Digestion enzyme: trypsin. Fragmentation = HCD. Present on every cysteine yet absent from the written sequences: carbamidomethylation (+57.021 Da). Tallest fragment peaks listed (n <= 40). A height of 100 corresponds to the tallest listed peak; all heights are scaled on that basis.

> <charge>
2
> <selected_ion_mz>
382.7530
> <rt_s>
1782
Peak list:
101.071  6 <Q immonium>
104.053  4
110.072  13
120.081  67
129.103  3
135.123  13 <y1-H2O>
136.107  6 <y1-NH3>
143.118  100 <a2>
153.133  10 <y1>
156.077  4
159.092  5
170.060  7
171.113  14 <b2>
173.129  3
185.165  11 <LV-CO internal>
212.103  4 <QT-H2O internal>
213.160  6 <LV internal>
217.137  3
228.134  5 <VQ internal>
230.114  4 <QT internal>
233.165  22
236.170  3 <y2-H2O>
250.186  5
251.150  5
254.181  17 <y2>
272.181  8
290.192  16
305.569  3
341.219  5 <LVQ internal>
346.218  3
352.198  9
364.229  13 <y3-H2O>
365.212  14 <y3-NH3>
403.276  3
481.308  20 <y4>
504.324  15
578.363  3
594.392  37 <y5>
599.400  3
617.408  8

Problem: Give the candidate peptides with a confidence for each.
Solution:
- GILVQTK[Label:13C(6)], probability 0.99